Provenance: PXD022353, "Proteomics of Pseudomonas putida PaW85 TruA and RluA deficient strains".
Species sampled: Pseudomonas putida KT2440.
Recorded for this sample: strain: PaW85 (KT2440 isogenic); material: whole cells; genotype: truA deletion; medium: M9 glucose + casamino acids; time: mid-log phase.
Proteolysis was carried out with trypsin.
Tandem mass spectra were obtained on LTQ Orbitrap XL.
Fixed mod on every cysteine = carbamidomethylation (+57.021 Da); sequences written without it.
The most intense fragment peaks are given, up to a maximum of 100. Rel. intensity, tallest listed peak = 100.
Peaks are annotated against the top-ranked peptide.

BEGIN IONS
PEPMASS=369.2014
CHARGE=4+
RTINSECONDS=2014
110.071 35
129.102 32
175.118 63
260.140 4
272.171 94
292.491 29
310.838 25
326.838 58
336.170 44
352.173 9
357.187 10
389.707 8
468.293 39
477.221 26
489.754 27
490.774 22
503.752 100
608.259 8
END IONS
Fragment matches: 175.118 -> y1 +R, 272.171 -> y2 +P, 468.293 -> y4 +PV, 490.774 -> y8++, 357.187 -> b3 +RAE, 389.707 -> b6++ +HQR, 260.140 -> b6+++, 292.491 -> b7+++ +P, 503.752 -> b8++ +M, 336.170 -> b8+++, 477.221 -> b4-NH3, 110.071 -> immonium H
Call: RAEHQRPMPVPR, confident
Chemical formula: C62H104N24O16S; Theoretical neutral mass: 1472.7783 Da; Error: -1.2 ppm; Bond coverage: 7 of 11; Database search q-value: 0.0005; Measured neutral mass: 1472.776 Da